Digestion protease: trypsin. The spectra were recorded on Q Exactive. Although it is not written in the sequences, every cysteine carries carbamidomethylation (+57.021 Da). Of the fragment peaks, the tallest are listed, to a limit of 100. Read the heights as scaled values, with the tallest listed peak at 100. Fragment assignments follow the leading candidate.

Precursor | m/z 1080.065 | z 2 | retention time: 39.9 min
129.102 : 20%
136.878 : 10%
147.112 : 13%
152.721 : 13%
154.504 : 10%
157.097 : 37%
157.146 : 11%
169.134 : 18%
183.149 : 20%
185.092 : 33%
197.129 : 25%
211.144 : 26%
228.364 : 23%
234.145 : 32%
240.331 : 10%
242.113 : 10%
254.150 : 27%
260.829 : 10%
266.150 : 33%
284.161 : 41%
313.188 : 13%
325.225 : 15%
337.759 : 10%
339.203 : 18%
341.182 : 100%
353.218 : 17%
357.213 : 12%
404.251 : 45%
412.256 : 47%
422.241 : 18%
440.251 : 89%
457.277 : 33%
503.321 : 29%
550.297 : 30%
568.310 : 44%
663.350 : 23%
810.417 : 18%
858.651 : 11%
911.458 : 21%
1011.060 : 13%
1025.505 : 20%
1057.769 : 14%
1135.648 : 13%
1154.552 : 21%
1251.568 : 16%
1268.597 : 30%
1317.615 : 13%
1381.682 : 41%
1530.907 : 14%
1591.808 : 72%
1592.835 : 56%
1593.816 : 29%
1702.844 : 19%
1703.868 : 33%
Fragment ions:
| m/z | ion |
|---|---|
| 147.112 | y1 |
| 234.145 | y2 |
| 404.251 | y4 |
| 503.321 | y5 |
| 663.350 | y6 |
| 810.417 | y7 |
| 911.458 | y8 |
| 1025.505 | y9 |
| 1154.552 | y10 |
| 1268.597 | y11 |
| 1381.682 | y12 |
| 1591.808 | y14 |
| 185.092 | b2 |
| 284.161 | b3 |
| 341.182 | b4 |
| 440.251 | b5 |
| 568.310 | b6 |
| 129.102 | y1-H2O |
| 1251.568 | y11-NH3 |
| 1702.844 | y15-NH3 |
| 266.150 | b3-H2O |
| 422.241 | b5-H2O |
| 550.297 | b6-H2O |
| 157.097 | a2 |
| 313.188 | a4 |
| 412.256 | a5 |
| 169.134 | int(PV-CO) |
| 183.149 | int(PI-CO) |
| 197.129 | int(PV) |
| 211.144 | int(PI) |
| 254.150 | int(PVG) |
| 339.203 | int(QPI) |
| 353.218 | int(PVGV) |
| 357.213 | int(VGLS) |
Assignment: SPVGVQPILNENTFCVGLSK (prob. 99%)
Modifications: only the fixed ones
Molecular formula: C95H155N25O30S
Share of listed intensity explained: 75%
Bond coverage: 16 of 19
Observed mass: 2158.115 Da
Residues whose order the peaks leave open: S1-P2, P7-I8, G17-L18